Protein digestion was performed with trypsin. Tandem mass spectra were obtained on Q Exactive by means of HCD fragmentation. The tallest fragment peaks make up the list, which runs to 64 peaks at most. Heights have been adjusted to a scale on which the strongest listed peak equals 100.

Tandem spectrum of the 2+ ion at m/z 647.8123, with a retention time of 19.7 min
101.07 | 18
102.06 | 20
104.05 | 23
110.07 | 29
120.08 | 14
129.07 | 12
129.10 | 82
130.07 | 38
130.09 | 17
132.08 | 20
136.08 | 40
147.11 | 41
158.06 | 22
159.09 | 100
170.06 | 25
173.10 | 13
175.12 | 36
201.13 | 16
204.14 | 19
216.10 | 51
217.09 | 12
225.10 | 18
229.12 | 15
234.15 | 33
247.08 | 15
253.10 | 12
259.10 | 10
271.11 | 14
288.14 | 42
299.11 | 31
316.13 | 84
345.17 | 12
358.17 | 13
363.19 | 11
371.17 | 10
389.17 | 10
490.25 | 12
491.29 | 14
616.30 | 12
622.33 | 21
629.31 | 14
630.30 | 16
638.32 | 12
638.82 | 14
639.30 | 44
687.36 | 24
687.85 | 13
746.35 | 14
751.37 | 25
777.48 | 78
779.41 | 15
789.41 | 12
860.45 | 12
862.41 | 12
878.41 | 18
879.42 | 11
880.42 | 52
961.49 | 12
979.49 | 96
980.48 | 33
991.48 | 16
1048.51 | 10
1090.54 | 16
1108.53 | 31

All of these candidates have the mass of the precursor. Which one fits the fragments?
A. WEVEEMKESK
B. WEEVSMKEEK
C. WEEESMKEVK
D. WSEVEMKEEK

Candidate A.

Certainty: 99%
Peaks accounted for: imm(E) (102.06), imm(M) (104.05), y1-H2O+ (129.10), y1-NH3+ (130.09), y1+ (147.11), imm(W) (159.09), EV-CO internal (201.13), ES internal (217.09), EV internal (229.12), y2+ (234.15), a2+ (288.14), b2+ (316.13), y3+ (363.19), y8++ (490.25), y4+ (491.29), y5+ (622.33), precursor-H2O++ (638.82), precursor-NH3++ (639.30), y6+ (751.37), y7-H2O+ (862.41), y7+ (880.42), y8-H2O+ (961.49), y8+ (979.49), y9+ (1108.53)